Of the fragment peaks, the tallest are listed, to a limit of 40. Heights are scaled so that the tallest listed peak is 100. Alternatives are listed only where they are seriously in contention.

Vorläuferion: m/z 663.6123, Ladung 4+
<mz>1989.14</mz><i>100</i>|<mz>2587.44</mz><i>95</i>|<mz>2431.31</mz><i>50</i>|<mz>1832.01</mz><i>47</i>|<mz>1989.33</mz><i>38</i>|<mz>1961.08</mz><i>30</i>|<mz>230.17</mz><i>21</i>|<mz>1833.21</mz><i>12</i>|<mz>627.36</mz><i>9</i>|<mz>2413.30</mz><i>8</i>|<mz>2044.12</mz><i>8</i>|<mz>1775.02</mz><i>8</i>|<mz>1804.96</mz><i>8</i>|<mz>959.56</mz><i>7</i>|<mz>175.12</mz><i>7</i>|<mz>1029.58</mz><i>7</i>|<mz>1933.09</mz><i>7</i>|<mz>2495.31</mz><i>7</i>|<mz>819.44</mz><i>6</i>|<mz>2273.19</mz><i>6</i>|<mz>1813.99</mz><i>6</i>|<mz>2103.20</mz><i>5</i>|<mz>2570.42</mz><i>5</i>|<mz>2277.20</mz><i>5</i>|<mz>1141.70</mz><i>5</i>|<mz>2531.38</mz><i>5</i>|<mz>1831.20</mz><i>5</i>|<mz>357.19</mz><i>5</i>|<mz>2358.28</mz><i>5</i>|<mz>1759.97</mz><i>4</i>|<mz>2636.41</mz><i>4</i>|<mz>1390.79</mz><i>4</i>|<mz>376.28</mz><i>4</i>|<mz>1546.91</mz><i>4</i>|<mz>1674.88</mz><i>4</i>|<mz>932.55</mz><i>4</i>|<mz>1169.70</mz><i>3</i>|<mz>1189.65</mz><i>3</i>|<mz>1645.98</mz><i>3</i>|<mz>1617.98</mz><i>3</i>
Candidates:
1. [TMT6plex]-SK[TMT6plex]EEQEK[TMT6plex]VEADM[Oxidation]IQQR 90%
PTMs: a TMT 6/10/11-plex tag on the N-terminus, a TMT 6/10/11-plex tag on K2, a TMT 6/10/11-plex tag on K7 and oxidation on M12
Molecular formula: C103[13C]12H194N27[15N]3O38S
Explained intensity: 19%
Bond coverage: 7 of 15
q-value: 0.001
Organism: Homo sapiens
Residues the ladder does not order: S1-E4, Q5-E6, A10-D11, M12-Q15
Assigned peaks: y1 (175.12); b4 (932.55); b6 (1189.65); b7 (1546.91); b8 (1645.98); b9 (1775.02); b11 (1961.08); y5-CH4SO (627.36); b12-CH4SO (2044.12); a8 (1617.98); a11 (1933.09); intact tag (230.17)

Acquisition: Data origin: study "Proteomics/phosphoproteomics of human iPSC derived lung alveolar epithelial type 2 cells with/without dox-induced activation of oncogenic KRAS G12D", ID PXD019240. Taxonomy: Homo sapiens. Conditions of this sample: strain: iPSC line with NKX2-1 GFP and SFTPC tdTomato reporters; material: iPSC-derived alveolar epithelial type 2 cells; genotype: doxycycline-inducible KRAS G12D in AAVS1; extract: whole proteome; tmt mix: doxycycline vs vehicle. The proteins were cleaved with trypsin. Spectra were acquired on Q Exactive HF-X. Fragment peaks have been charge-reduced to 1+ wherever their charge could be determined.